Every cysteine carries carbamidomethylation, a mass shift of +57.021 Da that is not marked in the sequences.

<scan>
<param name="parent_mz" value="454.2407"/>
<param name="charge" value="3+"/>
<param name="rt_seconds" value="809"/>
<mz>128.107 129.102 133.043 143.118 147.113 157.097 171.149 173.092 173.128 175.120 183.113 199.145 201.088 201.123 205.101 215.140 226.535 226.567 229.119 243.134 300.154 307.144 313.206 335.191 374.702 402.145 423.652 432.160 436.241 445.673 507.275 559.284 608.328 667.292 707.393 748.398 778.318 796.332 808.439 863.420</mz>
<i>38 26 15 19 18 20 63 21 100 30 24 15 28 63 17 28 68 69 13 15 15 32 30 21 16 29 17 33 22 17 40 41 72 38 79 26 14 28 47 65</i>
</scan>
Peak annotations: y1 = 175.120, y6 = 748.398, y6^2+ = 374.702, y7 = 863.420, b2 = 199.145, a2 = 171.149
Candidate: VVEAVDTETNKR
Conf.: 90%
Not ruled out: none in contention
Mods: none
Error: +0.6 ppm
Source protein: Protein kinase domain-containing protein (FOMPIDRAFT_1029845, S8E8M3)
Position in protein: 178-189
Measured neutral mass: 1359.700 Da

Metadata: The sample derives from Fomitopsis pinicola. Proteins were subjected to digestion with trypsin. These spectra were measured on Orbitrap Exploris 480.